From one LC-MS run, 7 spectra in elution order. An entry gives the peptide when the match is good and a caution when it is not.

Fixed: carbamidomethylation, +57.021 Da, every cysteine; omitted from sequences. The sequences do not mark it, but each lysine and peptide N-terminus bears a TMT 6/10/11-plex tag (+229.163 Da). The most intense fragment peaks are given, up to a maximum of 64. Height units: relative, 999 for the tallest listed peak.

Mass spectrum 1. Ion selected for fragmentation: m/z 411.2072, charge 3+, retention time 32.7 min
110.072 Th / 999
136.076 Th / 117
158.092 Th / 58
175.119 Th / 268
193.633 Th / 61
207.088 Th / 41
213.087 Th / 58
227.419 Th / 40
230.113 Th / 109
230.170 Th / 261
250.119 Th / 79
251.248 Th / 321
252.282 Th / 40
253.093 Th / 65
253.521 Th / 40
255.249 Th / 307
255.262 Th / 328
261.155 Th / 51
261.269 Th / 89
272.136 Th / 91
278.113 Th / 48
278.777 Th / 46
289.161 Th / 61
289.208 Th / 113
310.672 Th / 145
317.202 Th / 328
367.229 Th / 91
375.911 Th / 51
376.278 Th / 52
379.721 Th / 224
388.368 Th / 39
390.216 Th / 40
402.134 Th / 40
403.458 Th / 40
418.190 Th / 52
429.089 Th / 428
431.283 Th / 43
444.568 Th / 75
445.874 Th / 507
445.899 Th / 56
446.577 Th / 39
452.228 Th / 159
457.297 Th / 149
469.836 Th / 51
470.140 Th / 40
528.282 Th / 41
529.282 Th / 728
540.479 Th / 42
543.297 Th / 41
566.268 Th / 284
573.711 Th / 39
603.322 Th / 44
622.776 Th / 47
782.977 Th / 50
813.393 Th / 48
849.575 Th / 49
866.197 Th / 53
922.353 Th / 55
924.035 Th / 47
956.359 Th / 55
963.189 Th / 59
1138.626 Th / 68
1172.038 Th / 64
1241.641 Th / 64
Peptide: SPDHNYNR [strong, 90%]
Intensity explained: 42%
Bonds covered: 6 of 7
Explained peaks: 175.119 = y1+, 289.161 = y2+, 452.228 = y3+, 566.268 = y4+, 317.202 = b1+, 529.282 = b3+, 158.092 = y1-NH3+, 272.136 = y2-NH3+, 289.208 = a1+, 110.072 = immonium H, 136.076 = immonium Y, 230.170 = intact tag

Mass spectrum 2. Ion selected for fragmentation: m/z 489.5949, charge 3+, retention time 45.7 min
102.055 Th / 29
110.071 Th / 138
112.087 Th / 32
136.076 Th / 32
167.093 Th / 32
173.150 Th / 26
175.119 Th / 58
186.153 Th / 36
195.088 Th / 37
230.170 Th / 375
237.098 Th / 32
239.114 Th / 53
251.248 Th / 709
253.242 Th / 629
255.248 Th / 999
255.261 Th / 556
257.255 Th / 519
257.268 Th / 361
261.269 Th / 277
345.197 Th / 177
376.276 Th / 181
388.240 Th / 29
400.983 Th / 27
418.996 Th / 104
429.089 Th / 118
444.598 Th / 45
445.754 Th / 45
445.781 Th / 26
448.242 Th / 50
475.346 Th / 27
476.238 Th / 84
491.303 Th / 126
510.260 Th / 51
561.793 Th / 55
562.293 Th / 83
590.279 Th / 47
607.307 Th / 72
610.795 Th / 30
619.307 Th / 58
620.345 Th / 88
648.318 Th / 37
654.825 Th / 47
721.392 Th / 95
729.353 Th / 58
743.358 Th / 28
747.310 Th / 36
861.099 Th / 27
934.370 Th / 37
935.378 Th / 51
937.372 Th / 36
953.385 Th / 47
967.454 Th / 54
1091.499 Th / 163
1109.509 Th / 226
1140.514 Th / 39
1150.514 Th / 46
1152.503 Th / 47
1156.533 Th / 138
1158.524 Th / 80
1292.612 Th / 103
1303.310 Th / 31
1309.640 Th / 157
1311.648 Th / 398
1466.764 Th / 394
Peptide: DMNRTEDK [strong, 90%]
Intensity explained: 22%
Bonds covered: 7 of 7
Explained peaks: 376.276 = y1+, 491.303 = y2+, 620.345 = y3+, 721.392 = y4+, 561.793 = y7++, 345.197 = b1+, 476.238 = b2+, 590.279 = b3+, 1091.499 = b7+, 729.353 = b4-NH3+, 448.242 = a2+, 1466.764 = prec+, 102.055 = immonium E, 112.087 = immonium R-NH3, 230.170 = intact tag

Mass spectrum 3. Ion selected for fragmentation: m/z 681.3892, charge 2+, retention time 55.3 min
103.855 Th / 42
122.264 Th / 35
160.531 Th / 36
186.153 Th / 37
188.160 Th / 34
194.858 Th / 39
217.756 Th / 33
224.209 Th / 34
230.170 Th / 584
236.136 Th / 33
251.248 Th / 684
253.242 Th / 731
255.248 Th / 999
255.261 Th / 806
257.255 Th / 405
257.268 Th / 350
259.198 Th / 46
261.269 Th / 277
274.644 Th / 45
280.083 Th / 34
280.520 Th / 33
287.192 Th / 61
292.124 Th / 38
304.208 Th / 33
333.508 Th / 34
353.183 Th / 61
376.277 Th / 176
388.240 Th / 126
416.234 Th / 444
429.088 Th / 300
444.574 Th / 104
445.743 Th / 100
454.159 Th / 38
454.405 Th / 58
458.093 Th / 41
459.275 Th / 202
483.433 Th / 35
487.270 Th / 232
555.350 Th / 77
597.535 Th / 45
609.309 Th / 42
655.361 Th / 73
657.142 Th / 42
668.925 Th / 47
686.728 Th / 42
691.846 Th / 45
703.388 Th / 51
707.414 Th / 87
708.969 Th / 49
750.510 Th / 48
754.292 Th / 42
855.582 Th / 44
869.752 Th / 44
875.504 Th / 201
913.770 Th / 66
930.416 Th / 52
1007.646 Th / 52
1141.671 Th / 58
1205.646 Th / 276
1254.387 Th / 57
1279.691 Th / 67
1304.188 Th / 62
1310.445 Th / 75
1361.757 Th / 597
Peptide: GEAPATTEK [weak, 55%]
Explained peaks: 376.277 = y1+, 707.414 = y4+, 875.504 = y6+, 287.192 = b1+, 416.234 = b2+, 487.270 = b3+, 655.361 = b5+, 259.198 = a1+, 388.240 = a2+, 459.275 = a3+, 230.170 = intact tag

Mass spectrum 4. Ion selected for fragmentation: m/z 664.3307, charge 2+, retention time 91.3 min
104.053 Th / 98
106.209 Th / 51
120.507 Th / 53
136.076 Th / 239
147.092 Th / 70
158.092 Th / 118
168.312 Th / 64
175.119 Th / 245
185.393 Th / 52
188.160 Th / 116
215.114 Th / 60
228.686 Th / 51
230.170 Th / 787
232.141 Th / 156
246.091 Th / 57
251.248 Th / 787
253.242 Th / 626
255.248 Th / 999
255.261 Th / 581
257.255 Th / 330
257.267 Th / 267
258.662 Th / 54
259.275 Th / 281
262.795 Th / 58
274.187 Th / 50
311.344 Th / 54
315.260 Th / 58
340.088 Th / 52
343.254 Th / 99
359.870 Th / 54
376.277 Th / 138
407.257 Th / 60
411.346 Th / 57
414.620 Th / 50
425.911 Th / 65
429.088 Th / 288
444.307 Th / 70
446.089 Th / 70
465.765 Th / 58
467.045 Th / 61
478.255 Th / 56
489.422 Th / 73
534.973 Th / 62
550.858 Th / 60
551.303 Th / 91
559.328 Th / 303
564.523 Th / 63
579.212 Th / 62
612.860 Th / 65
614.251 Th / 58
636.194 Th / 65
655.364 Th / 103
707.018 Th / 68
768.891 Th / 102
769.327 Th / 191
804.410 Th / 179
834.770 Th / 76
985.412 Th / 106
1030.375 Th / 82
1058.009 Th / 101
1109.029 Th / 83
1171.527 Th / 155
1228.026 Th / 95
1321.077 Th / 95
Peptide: LTDMNYEGR [strong, 85%]
Intensity explained: 27%
Bonds covered: 6 of 8
Explained peaks: 175.119 = y1+, 232.141 = y2+, 769.327 = y6+, 985.412 = y8+, 343.254 = b1+, 444.307 = b2+, 559.328 = b3+, 804.410 = b5+, 158.092 = y1-NH3+, 215.114 = y2-NH3+, 315.260 = a1+, 104.053 = immonium M, 136.076 = immonium Y, 230.170 = intact tag

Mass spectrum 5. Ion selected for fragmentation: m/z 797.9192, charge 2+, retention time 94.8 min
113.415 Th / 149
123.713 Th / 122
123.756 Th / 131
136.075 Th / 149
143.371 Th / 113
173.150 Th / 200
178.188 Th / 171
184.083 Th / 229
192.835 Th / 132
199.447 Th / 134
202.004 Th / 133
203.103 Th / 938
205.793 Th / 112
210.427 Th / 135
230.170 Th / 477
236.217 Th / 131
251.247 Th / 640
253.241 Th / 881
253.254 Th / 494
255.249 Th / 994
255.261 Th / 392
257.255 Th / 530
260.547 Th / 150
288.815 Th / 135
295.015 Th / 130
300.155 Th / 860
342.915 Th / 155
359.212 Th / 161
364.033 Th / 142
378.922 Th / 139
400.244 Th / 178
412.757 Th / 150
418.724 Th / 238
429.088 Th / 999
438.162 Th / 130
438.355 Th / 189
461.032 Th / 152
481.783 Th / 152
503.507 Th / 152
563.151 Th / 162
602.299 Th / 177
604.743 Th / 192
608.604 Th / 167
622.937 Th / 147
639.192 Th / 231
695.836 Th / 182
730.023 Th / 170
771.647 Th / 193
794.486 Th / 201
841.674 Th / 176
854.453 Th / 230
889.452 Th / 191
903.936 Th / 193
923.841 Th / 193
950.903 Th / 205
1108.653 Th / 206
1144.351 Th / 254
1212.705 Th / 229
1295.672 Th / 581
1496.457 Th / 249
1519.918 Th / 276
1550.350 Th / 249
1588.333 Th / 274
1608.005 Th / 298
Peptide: not identified

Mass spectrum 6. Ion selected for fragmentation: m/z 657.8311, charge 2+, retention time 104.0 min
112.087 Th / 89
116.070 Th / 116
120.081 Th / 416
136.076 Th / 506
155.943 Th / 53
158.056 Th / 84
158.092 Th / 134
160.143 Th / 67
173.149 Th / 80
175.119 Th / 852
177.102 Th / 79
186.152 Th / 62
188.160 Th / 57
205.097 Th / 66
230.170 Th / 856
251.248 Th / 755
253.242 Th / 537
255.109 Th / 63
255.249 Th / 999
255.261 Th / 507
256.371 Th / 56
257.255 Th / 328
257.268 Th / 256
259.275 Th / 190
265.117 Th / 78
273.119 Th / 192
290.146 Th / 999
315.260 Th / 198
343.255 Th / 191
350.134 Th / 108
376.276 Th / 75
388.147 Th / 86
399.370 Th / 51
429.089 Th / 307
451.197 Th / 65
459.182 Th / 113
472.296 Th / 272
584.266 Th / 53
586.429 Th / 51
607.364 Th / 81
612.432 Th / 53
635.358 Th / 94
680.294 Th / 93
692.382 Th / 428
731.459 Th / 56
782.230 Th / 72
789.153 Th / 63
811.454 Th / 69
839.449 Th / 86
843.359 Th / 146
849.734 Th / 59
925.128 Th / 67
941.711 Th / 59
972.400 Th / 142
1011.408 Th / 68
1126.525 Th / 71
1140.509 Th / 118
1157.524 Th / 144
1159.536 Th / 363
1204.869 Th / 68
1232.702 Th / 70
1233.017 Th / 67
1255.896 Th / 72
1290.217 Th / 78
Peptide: IEYGFADDR [strong, 95%]
Intensity explained: 48%
Bonds covered: 7 of 8
Explained peaks: 175.119 = y1+, 290.146 = y2+, 680.294 = y6+, 843.359 = y7+, 972.400 = y8+, 343.255 = b1+, 472.296 = b2+, 635.358 = b3+, 692.382 = b4+, 839.449 = b5+, 158.092 = y1-NH3+, 273.119 = y2-NH3+, 388.147 = y3-NH3+, 459.182 = y4-NH3+, 315.260 = a1+, 607.364 = a3+, 811.454 = a5+, 350.134 = int(EYG), 112.087 = immonium R-NH3, 120.081 = immonium F, 136.076 = immonium Y, 230.170 = intact tag

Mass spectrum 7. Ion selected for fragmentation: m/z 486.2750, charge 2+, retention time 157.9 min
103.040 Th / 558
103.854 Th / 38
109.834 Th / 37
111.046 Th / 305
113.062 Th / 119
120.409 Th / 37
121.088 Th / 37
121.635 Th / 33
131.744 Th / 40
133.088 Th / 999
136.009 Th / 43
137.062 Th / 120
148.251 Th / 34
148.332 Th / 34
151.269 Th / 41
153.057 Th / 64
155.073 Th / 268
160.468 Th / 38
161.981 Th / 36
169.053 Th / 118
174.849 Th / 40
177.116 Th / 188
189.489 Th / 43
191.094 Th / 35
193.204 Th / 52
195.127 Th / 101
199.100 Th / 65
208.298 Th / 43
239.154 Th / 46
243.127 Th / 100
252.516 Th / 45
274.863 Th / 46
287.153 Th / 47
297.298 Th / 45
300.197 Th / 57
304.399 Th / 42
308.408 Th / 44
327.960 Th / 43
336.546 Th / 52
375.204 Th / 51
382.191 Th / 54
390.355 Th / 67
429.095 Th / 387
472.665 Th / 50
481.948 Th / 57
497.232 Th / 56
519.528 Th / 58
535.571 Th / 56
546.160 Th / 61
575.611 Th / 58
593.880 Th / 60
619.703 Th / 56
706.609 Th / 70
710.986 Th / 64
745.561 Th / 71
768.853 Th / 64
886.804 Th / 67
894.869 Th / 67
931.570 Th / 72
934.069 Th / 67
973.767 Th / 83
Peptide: unidentified

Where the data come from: Species: Cyprinodon variegatus. The sample: run type: fraction series; material: liver; sex: male; TMT mix: 5 ethinyl estradiol 100 ng/L pools and 5 solvent control (DMSO) pools; time: 7 days exposure. Proteins were digested with trypsin. Spectra from LTQ Orbitrap Elite.